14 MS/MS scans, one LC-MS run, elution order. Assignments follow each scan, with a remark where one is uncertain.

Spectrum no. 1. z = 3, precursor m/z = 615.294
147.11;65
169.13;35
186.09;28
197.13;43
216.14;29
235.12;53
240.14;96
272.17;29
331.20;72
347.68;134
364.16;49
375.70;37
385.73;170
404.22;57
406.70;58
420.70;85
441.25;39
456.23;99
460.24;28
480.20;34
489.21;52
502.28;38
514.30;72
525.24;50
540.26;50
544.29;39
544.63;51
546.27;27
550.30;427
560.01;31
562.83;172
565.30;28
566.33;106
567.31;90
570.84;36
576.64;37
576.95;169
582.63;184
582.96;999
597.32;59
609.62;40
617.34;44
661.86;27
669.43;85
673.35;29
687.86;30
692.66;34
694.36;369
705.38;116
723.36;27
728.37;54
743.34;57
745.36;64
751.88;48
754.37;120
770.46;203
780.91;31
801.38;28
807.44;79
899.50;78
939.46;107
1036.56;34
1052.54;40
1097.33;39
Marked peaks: {"147.11": "y1+ +K", "331.20": "y3+ +PS", "460.24": "y4+ +E", "694.36": "y6+ +PH", "347.68": "y6++", "807.44": "y7+ +L", "404.22": "y7++", "502.28": "y9++ +PV", "186.09": "b2+ +AN", "216.14": "y2-H2O+", "565.30": "y11-H3PO4++", "673.35": "y13-H3PO4++", "780.91": "y15-H3PO4++", "420.70": "b9-H3PO4++", "939.46": "b10-H3PO4+", "1052.54": "b11-H3PO4+", "582.63": "precursor-H3PO4+++", "609.62": "precursor-NH3+++", "364.16": "internal-PHE"}
ID: ANSKSEGS[+79.9663]PVLPHEPSK, 95%
Modified residues: phosphorylation on S8
Chemical formula: C75H123N22O30P
Organism: Mus musculus
Order not fixed by the main ion series: A1-N2, S3-S8, P9-V10, P12-H13, P15-S16

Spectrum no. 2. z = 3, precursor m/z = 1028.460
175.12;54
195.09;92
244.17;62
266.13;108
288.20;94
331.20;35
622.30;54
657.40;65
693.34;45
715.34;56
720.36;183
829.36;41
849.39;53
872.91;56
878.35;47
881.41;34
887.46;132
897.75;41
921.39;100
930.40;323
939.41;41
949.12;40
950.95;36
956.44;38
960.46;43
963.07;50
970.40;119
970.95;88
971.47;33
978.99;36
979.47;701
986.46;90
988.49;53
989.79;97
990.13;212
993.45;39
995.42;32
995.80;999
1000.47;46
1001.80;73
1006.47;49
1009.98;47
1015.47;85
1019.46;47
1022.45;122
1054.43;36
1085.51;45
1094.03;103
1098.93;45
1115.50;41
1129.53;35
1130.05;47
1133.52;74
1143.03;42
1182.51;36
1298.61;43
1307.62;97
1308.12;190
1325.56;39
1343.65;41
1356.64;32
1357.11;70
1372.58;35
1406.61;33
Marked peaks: {"175.12": "y1+ +R", "720.36": "y6+", "849.39": "y7+ +E", "986.46": "y8+ +H", "1115.50": "y9+ +E", "622.30": "y10++ +K", "715.34": "y12++ +GE", "872.91": "y15++ +SVE", "950.95": "y17++ +GV", "1015.47": "y18++ +E", "1129.53": "y20++ +LD", "939.41": "b8+", "1054.43": "b9+ +D", "1182.51": "b21++", "1006.47": "y18-H2O++", "921.39": "b8-H2O+", "956.44": "b9-H3PO4+", "1000.47": "b19-H3PO4++", "1133.52": "b21-H3PO4++", "995.80": "precursor-H3PO4+++", "1022.45": "precursor-H2O+++"}
ID: S[+79.9663]ASQERSLDEGVSVEGEKEHEPHSSHR, 40%; alternatively SAS[+79.9663]QERSLDEGVSVEGEKEHEPHSSHR, 35%; alternatively SASQERS[+79.9663]LDEGVSVEGEKEHEPHSSHR, 15%
The doubt is over which residue is modified.
Organism: Mus musculus

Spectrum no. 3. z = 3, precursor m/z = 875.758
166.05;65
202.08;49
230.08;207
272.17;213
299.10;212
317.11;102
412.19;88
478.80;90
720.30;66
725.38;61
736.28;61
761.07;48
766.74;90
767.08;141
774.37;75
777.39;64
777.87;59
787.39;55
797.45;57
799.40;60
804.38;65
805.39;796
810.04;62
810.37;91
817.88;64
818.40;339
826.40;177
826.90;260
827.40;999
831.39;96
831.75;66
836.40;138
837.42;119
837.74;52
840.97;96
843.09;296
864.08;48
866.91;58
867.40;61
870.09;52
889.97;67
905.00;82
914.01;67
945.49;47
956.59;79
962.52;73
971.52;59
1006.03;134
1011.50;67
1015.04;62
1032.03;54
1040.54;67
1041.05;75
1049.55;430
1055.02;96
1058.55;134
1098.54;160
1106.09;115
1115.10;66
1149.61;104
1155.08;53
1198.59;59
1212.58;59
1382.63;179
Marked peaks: {"956.59": "y8+", "478.80": "y8++", "889.97": "y15++", "1011.50": "y17++ +DQ", "1055.02": "y18++ +S", "1098.54": "y19++ +S", "1155.08": "y20++ +L", "1198.59": "y21++ +S", "799.40": "y21+++", "837.74": "y22+++ +D", "230.08": "b2+ +ND", "317.11": "b3+ +S", "797.45": "y14-H3PO4++", "840.97": "y15-H3PO4++", "905.00": "y16-H3PO4++", "945.49": "y16-NH3++", "962.52": "y17-H3PO4++", "1006.03": "y18-H3PO4++", "1049.55": "y19-H3PO4++", "1106.09": "y20-H3PO4++", "1149.61": "y21-H3PO4++", "299.10": "b3-H2O+", "412.19": "b4-H2O+", "202.08": "a2+", "843.09": "precursor-H3PO4+++", "870.09": "precursor-NH3+++"}
ID: NDSLSSDQSESVRPS[+79.9663]PPKPHRPK, 70%; alternatively NDSLSSDQSES[+79.9663]VRPSPPKPHRPK, 10%; alternatively NDSLSSDQS[+79.9663]ESVRPSPPKPHRPK, 5%; alternatively none of these, 15%
The doubt is over which residue is modified.

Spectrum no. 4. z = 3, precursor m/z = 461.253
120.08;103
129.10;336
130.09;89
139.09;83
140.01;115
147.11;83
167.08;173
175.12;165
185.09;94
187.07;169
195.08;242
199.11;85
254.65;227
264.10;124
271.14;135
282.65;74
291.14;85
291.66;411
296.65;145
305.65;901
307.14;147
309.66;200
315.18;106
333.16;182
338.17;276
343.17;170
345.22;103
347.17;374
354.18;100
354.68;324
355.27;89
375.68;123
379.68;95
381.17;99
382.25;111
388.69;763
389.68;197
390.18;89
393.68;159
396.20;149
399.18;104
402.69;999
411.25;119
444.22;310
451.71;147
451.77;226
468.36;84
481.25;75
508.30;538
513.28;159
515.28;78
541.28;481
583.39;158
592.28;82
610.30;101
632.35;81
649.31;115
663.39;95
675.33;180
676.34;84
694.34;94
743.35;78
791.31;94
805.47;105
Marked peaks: {"175.12": "y1+ +R", "411.25": "y3+ +HV", "508.30": "y4+ +P", "254.65": "y4++", "805.47": "y7+ +PSL", "451.77": "y8++ +P", "382.25": "b4-H3PO4+", "663.39": "b7-H3PO4+", "743.35": "b7-H2O+"}
ID: KLGT[+79.9663]PPSLPHVR, 90%
Modified residues: phosphorylation on T4
Chemical formula: C59H101N18O18P
Order not fixed by the main ion series: K1-T4, P6-L8, H10-V11

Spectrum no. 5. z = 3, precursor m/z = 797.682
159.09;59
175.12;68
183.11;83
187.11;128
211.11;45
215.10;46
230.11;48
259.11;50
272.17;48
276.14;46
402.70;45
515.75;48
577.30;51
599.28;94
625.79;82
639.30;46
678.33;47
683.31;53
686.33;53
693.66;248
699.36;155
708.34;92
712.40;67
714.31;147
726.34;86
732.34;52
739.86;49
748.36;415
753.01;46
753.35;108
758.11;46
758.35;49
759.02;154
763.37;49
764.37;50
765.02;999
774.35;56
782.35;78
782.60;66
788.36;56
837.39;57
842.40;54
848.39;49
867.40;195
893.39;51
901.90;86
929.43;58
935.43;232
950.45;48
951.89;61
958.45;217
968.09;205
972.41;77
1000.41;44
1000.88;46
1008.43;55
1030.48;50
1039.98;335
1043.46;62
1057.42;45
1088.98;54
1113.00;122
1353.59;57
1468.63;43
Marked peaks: {"175.12": "y1+ +R", "599.28": "y5+", "714.31": "y6+ +D", "842.40": "y7+ +K", "1030.48": "y9+ +ST", "515.75": "y9++", "625.79": "y11++ +GY", "683.31": "y12++ +D", "867.40": "y15++ +PRD", "1088.98": "y18++ +YLS[+79.9663]", "215.10": "b2+ +DV", "901.90": "y16-H3PO4++", "958.45": "y17-H3PO4++", "1039.98": "y18-H3PO4++", "893.39": "b7-H2O+", "1008.43": "b8-H2O+", "726.34": "b13-H3PO4++", "187.11": "a2+", "765.02": "precursor-H3PO4+++"}
ID: DVYLS[+79.9663]PRDDGYSTKDSYSSR, 99%
Modified residues: phosphorylation on S5
Chemical formula: C98H148N27O41P
Order not fixed by the main ion series: D1-V2, Y3-S5, P6-D8, G10-Y11, S12-T13, S16-S19

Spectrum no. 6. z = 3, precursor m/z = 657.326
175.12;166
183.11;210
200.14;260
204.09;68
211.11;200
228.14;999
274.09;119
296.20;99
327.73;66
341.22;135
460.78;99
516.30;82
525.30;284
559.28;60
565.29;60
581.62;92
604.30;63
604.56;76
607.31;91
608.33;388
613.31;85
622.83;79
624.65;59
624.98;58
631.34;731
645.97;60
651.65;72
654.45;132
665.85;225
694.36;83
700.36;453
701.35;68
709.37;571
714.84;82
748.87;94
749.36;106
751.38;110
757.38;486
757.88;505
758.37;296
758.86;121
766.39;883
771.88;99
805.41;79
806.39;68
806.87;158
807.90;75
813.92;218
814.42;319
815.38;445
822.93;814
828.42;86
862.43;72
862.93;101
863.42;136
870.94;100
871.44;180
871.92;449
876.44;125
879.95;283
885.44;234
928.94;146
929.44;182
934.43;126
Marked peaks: {"175.12": "y1+ +R", "654.45": "y5+", "327.73": "y5++", "460.78": "y7++ +HE", "525.30": "y8++ +E", "631.34": "y10++ +PD", "714.84": "y11++ +S[+79.9663]", "815.38": "y13++ +NS", "871.92": "y14++ +I", "581.62": "y14+++", "928.94": "y15++ +N", "228.14": "b2+ +LN", "341.22": "b3+ +I", "516.30": "y8-H2O++", "622.83": "y10-NH3++", "665.85": "y11-H3PO4++", "709.37": "y12-H3PO4++", "766.39": "y13-H3PO4++", "806.87": "y13-NH3++", "822.93": "y14-H3PO4++", "863.42": "y14-NH3++", "879.95": "y15-H3PO4++", "211.11": "b2-NH3+", "200.14": "a2+", "651.65": "precursor-NH3+++", "929.44": "y15++ isotope"}
ID: LNINSS[+79.9663]PDEHEPLLRR, 99%
Modified residues: phosphorylation on S6
Chemical formula: C80H133N26O30P
Organism: Mus musculus
Order not fixed by the main ion series: N4-S5, P7-D8, H10-E11, P12-R15

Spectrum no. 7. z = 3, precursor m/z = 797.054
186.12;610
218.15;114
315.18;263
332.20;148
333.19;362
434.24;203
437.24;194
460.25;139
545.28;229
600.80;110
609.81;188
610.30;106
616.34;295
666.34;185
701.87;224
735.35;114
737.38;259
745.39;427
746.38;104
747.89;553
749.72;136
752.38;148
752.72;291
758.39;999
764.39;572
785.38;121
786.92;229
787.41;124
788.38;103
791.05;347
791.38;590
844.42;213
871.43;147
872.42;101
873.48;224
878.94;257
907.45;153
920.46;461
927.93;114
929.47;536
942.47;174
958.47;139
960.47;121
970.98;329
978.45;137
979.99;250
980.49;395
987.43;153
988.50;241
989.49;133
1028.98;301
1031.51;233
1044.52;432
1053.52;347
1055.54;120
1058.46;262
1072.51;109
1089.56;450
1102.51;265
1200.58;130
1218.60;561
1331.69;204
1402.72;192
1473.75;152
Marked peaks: {"218.15": "y2+ +AK", "332.20": "y3+ +N", "460.25": "y4+ +Q", "616.34": "y6+ +GV", "745.39": "y7+ +E", "873.48": "y8+ +K", "437.24": "y8++", "988.50": "y9+ +D", "1089.56": "y10+ +T", "545.28": "y10++", "1218.60": "y11+ +E", "609.81": "y11++", "1331.69": "y12+ +I", "666.34": "y12++", "1402.72": "y13+ +A", "701.87": "y13++", "737.38": "y14++ +A", "786.92": "y15++ +V", "844.42": "y16++ +D", "927.93": "y17++ +S[+79.9663]", "978.45": "y18++ +T", "1028.98": "y19++ +T", "1102.51": "y20++ +F", "186.12": "b2+ +GK", "333.19": "b3+ +F", "434.24": "b4+ +T", "987.43": "b9+", "1058.46": "b10+ +A", "1200.58": "y11-H2O+", "600.80": "y11-H2O++", "878.94": "y17-H3PO4++", "929.47": "y18-H3PO4++", "979.99": "y19-H3PO4++", "1053.52": "y20-H3PO4++", "315.18": "b3-H2O+", "980.49": "b19-H3PO4++", "764.39": "precursor-H3PO4+++", "791.05": "precursor-H2O+++", "791.38": "precursor-NH3+++"}
ID: GKFTTS[+79.9663]DVAAIETDKEGVQNAK, 99%
Modified residues: phosphorylation on S6
Chemical formula: C98H162N27O40P
Organism: Mus musculus
Order not fixed by the main ion series: G1-K2, G17-V18, A21-K22

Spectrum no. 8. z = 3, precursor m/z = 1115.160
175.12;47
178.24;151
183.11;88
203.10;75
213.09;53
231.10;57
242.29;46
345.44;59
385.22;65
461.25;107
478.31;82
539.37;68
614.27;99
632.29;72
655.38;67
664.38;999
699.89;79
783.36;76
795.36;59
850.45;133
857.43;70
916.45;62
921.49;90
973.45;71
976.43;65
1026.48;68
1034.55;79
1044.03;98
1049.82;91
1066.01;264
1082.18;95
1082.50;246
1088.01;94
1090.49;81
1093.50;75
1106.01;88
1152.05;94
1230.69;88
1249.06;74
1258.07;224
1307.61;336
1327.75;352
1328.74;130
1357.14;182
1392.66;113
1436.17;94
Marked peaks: {"385.22": "y3+ +HTK", "850.45": "y7+", "921.49": "y8+ +A", "461.25": "y8++", "1230.69": "y11+ +PVI", "1327.75": "y12+ +P", "664.38": "y12++", "699.89": "y13++ +A", "632.29": "b7+", "655.38": "y12-H2O++", "1258.07": "y23-H3PO4++", "1307.61": "y24-H3PO4++", "1357.14": "y25-H3PO4++", "1392.66": "y26-H3PO4++", "1436.17": "y27-H3PO4++", "614.27": "b7-H2O+", "1082.50": "precursor-H3PO4+++", "203.10": "internal-ET-CO", "213.09": "internal-PD", "231.10": "internal-ET", "478.31": "internal-PPVIA"}
ID: GSETSAVVT[+79.9663]EEDDDDEDAAPPVIAPRPDHTK, 90%
Modified residues: phosphorylation on T9
Chemical formula: C135H212N37O60P
Organism: Mus musculus
Order not fixed by the main ion series: G1-V7, V8-A18, P21-I23, P25-D28, H29-K31

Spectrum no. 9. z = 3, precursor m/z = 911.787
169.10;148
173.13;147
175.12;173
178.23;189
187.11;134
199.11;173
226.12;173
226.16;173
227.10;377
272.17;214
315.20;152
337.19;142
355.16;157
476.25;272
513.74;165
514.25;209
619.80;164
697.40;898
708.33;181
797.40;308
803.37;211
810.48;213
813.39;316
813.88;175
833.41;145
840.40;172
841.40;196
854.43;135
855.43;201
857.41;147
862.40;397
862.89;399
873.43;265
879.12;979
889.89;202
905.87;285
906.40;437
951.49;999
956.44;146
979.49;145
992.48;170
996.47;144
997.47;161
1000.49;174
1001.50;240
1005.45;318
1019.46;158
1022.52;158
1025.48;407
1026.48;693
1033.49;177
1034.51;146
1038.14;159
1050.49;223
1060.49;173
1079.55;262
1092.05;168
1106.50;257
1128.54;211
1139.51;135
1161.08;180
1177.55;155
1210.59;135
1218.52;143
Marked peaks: {"175.12": "y1+ +R", "697.40": "y6+", "810.48": "y7+ +I", "1050.49": "y18++", "1128.54": "y20++ +GV", "315.20": "b3+ +KSV", "979.49": "b9+", "1001.50": "y18-H3PO4++", "1079.55": "y20-H3PO4++", "1161.08": "y21-H3PO4++", "199.11": "b2-NH3+", "833.41": "b8-NH3+", "879.12": "precursor-H3PO4+++"}
ID: KSVYGVTDETQSQS[+79.9663]PVHIPSQPIR, 75%; alternatively KSVYGVTDETQS[+79.9663]QSPVHIPSQPIR, 10%; alternatively none of these, 15%
The doubt is over which residue is modified.
Organism: Mus musculus

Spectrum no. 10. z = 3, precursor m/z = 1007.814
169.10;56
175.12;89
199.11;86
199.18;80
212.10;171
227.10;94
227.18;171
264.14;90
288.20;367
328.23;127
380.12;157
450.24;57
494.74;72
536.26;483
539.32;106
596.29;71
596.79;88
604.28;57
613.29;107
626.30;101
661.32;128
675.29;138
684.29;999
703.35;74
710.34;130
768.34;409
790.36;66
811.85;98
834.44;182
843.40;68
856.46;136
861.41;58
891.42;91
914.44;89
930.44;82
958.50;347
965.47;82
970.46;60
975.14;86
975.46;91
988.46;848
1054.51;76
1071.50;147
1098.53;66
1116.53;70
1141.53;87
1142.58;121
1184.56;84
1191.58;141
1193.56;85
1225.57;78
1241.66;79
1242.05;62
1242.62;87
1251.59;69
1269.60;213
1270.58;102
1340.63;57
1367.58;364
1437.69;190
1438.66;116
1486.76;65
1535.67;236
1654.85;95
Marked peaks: {"175.12": "y1+ +R", "288.20": "y2+ +L", "661.32": "y5+ +EED", "790.36": "y6+ +E", "891.42": "y7+ +T", "988.46": "y8+ +P", "494.74": "y8++", "1367.58": "y11+ +PTT[+79.9663]", "684.29": "y11++", "1535.67": "y13+ +PA", "768.34": "y13++", "811.85": "y14++ +S", "1242.05": "y23++", "227.18": "b2+ +LL", "328.23": "b3+ +T", "539.32": "b5+ +PN", "856.46": "b8+ +PGY", "1241.66": "b12+", "1486.76": "b15+ +GTS", "1654.85": "b17+ +PA", "970.46": "y8-H2O+", "1071.50": "y9-H3PO4+", "536.26": "y9-H3PO4++", "1269.60": "y11-H3PO4+", "675.29": "y11-H2O++", "1340.63": "y12-H3PO4+", "1437.69": "y13-H3PO4+", "199.18": "a2+", "169.10": "internal-PA", "199.11": "internal-TP", "212.10": "internal-PN", "380.12": "internal-PTT[+79.9663]", "604.28": "internal-PGYGTQ"}
ID: LLTPNPGYGTQVGTSPAPTT[+79.9663]PTEEEDLR, 98%
Modified residues: phosphorylation on T20
Chemical formula: C127H202N33O50P
Organism: Mus musculus
Order not fixed by the main ion series: P4-N5, P6-Y8, G9-V12, G13-T14, P16-A17, P18-T20, E24-D26

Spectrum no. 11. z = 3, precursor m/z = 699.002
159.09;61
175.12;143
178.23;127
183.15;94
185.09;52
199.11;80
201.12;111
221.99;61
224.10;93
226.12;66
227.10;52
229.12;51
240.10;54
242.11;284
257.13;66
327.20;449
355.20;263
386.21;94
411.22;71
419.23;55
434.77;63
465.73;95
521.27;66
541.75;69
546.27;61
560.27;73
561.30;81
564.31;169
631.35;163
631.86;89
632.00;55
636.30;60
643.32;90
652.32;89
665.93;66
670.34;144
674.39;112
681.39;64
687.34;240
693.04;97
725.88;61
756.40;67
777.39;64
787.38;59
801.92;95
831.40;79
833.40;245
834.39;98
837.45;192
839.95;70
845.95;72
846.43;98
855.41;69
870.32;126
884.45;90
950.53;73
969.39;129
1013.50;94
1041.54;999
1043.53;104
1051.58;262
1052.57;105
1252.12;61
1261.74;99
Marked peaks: {"175.12": "y1+ +R", "386.21": "y3+ +PN", "643.32": "y5+ +EQ", "756.40": "y6+ +L", "884.45": "y7+ +Q", "1013.50": "y8+ +E", "870.32": "b8+", "969.39": "b9+ +V", "541.75": "b10++ +L", "257.13": "b5-H3PO4++"}
ID: RASS[+79.9663]EMGAVLEQLEQPNR, 55%; alternatively RAS[+79.9663]SEMGAVLEQLEQPNR, 35%
The doubt is over which residue is modified.
Organism: Mus musculus

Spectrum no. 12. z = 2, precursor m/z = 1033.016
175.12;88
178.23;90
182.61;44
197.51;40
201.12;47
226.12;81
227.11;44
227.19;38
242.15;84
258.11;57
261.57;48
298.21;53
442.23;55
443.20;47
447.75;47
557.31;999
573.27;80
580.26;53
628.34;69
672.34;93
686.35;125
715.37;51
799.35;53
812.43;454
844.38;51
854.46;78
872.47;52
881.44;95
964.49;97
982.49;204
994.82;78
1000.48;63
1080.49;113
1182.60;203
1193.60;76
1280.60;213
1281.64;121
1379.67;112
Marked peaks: {"175.12": "y1+ +R", "557.31": "y5+", "628.34": "y6+ +A", "715.37": "y7+ +S", "812.43": "y8+ +P", "1080.49": "y10+ +TS[+79.9663]", "1280.60": "y12+ +SL", "1379.67": "y13+ +V", "298.21": "b3+ +LAI", "686.35": "b6+ +QEM", "872.47": "b8+ +VS", "442.23": "y4-H2O+", "881.44": "y9-H3PO4+", "982.49": "y10-H3PO4+", "1182.60": "y12-H3PO4+", "854.46": "b8-H2O+", "201.12": "internal-SL", "242.15": "internal-IQ", "258.11": "internal-QE"}
ID: LAIQEMVSLTS[+79.9663]PSAPPTSR, 95%
Modified residues: phosphorylation on S11
Chemical formula: C85H146N23O32PS
Order not fixed by the main ion series: L1-I3, Q4-M6, T10-S11, P15-S18

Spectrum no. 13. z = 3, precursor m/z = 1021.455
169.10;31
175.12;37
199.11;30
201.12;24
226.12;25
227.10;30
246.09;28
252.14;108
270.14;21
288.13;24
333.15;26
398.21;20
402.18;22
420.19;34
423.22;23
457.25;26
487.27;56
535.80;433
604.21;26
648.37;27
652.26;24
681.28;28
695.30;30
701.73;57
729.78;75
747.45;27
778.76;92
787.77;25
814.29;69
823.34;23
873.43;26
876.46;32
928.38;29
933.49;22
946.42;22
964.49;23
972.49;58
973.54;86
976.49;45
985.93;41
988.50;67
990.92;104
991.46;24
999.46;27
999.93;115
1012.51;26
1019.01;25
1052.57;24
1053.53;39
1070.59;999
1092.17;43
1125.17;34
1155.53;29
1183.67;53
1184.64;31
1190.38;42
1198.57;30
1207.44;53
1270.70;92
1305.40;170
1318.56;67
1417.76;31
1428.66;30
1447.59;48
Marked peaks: {"175.12": "y1+ +R", "648.37": "y6+", "747.45": "y7+ +V", "973.54": "y9+ +PE", "487.27": "y9++", "1070.59": "y10+ +P", "535.80": "y10++", "1183.67": "y11+ +L", "1270.70": "y12+ +S", "1417.76": "y13+ +F", "333.15": "b3+ +FGQ", "420.19": "b4+ +S", "1190.38": "b10+", "1305.40": "b11+ +D", "1052.57": "y10-H2O+", "402.18": "b4-H2O+", "1207.44": "b11-H3PO4+", "169.10": "internal-PA", "199.11": "internal-PE-CO", "201.12": "internal-SL", "227.10": "internal-PE", "252.14": "internal-PAT-H2O", "270.14": "internal-PAT", "423.22": "internal-PPEV"}
ID: FGQSPS[+79.9663]C[+57.0215]AC[+57.0215]DDPATAFSLPPEVATSTLR, 65%; alternatively FGQS[+79.9663]PSC[+57.0215]AC[+57.0215]DDPATAFSLPPEVATSTLR, 25%
The doubt is over which residue is modified.
Organism: Mus musculus

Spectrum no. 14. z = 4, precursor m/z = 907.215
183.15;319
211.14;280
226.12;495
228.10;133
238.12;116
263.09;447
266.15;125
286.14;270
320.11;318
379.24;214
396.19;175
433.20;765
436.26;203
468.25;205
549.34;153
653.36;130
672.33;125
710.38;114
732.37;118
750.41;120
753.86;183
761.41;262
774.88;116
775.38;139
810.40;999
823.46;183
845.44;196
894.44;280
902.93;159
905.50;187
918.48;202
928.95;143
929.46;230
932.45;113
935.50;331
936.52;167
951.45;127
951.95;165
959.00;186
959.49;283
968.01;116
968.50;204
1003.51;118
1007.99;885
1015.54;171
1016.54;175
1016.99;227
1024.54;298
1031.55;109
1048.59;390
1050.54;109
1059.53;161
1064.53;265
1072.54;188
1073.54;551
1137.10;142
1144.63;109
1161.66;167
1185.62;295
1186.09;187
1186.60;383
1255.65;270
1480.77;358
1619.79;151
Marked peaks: {"263.09": "y2+ +DE", "320.11": "y3+ +G", "433.20": "y4+ +L", "1255.65": "y12+", "1480.77": "y14+ +PQ", "211.14": "b2+ +LP", "379.24": "b4+ +PA", "905.50": "b8+", "774.88": "b15++", "1619.79": "b16+ +A", "810.40": "b16++", "894.44": "b18++ +PA", "1016.99": "b21++ +SAS", "1073.54": "b22++ +L", "1186.09": "b24++ +PQ", "1185.62": "b12-H3PO4+", "761.41": "b16-H3PO4++", "928.95": "b19-H2O++", "968.01": "b21-H3PO4++", "1007.99": "b21-H2O++", "1024.54": "b22-H3PO4++", "1064.53": "b22-H2O++", "1137.10": "b24-H3PO4++", "183.15": "a2+", "226.12": "internal-PQ", "266.15": "internal-PPA", "286.14": "internal-LGD", "436.26": "internal-LPQP", "549.34": "internal-PQPIL", "653.36": "internal-PILSNQ", "775.38": "b15++ isotope", "929.46": "b19-H2O++ isotope", "1186.60": "b24++ isotope"}
ID: LPPAPC[+57.0215]IRPGGS[+79.9663]PPAAPASASLPQPILSNQGILGDE, 90%
Modified residues: carbamidomethylation on C6 and phosphorylation on S12
Chemical formula: C156H254N43O52PS
Order not fixed by the main ion series: L1-P2, P3-A4, P5-R8, P9-A15, P17-A18, S19-S21, P23-Q24, P25-I32, D35-E36

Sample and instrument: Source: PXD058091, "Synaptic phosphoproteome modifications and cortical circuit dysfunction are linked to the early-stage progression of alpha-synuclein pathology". Sampled organism(s): Mus musculus. The sample: strain: C57; material: sensorimotor cortex homogenate; treatment: alpha-synuclein preformed fibrils; time: 3 months post-injection; extract: phosphopeptide enrichment (PolyMAC). The peptides come from proteins digested with trypsin. MS/MS on Orbitrap Fusion Lumos, fragmentation by HCD.